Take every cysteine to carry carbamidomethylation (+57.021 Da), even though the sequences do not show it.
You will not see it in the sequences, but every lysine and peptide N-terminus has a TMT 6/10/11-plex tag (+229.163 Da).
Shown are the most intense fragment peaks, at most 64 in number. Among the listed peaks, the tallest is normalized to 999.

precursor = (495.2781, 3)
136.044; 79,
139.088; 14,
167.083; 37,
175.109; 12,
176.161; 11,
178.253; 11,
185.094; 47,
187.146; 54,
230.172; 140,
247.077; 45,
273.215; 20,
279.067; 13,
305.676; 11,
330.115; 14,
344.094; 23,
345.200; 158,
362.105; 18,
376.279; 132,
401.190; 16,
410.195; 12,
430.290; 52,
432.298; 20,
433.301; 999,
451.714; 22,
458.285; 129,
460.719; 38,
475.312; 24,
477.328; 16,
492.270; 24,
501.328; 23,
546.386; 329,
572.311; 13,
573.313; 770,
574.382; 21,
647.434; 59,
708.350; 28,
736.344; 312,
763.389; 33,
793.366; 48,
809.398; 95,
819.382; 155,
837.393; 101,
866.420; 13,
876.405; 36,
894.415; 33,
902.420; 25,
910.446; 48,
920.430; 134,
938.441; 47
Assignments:
230.17: cleaved tag
279.07: internal DM[Dioxidation]
345.20: b1
376.28: y1
430.29: a2
433.30: y2
458.29: b2
546.39: y3
573.31: b3
647.43: y4
708.35: a4
736.34: b4
809.40: a5
819.38: b5-H2O
837.39: b5
910.45: a6
920.43: b6-H2O
938.44: b6
Candidates:
* DIDM[Dioxidation]TTLGK (0.90)
Mods: dioxidation on M4
Calculated monoisotopic mass: 1482.8005 Da
Share of listed intensity explained: 82%
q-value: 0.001
Order not fixed by the main ion series: none

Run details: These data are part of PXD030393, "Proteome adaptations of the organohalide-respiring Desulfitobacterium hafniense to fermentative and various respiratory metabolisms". The sample originates from Desulfitobacterium hafniense DCB-2. Proteolysis: trypsin. MS2 spectra: HCD, acquired on Orbitrap Fusion Lumos.